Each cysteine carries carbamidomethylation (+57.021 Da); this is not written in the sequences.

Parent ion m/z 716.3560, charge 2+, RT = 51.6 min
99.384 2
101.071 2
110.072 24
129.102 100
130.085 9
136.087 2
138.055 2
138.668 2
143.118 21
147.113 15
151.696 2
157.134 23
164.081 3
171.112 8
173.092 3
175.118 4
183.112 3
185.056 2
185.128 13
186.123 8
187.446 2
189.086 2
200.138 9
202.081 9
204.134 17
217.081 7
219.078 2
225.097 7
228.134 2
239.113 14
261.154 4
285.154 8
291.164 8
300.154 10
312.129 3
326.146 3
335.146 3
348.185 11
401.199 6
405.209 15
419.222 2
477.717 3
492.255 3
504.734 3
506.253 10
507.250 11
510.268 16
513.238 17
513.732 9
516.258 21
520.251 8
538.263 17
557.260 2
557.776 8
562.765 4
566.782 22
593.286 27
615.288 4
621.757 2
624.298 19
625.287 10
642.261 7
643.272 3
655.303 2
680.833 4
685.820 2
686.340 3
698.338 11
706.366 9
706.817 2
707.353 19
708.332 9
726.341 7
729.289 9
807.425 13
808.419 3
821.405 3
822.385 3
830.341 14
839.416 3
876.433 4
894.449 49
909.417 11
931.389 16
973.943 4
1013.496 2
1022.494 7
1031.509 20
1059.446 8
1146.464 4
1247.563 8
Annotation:
147.113: y1 +K
204.134: y2 +G
291.164: y3 +S
348.185: y4 +G
405.209: y5 +G
506.253: y6 +T
593.286: y7 +S
706.366: y8 +I
807.425: y9 +T
894.449: y10 +S
1031.509: y11 +H
516.258: y11^2
566.782: y12^2 +T
1247.563: y13 +D
624.298: y13^2
680.833: y14^2 +L
185.128: b2 +AL
300.154: b3 +D
401.199: b4 +T
538.263: b5 +H
625.287: b6 +S
726.341: b7 +T
839.416: b8 +I
129.102: y1-H2O
130.085: y1-NH3
186.123: y2-H2O
876.433: y10-H2O
1013.496: y11-H2O
507.250: y11-H2O^2
557.776: y12-H2O^2
615.288: y13-H2O^2
520.251: b5-H2O
708.332: b7-H2O
821.405: b8-H2O
157.134: a2
510.268: a5
707.353: precursor-H2O^2
189.086: int ST
202.081: int GGS
217.081: int DT
225.097: int HS
239.113: int TH
326.146: int THS
110.072: imm H
Interpretation: ALDTHSTISTGGSGK (prob. 99%)
PTMs: none
Formula: C58H98N18O24
Intensity explained: 72%
Source protein: Aminotransferase class I/classII large domain-containing protein (TRIADDRAFT_58556, B3S311)
Measured neutral mass: 1430.697 Da

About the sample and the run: Taxon: Trichoplax sp. H2. Recorded for this sample: material: whole animals. Digestion: trypsin. Note that the data were acquired on Q Exactive with HCD fragmentation.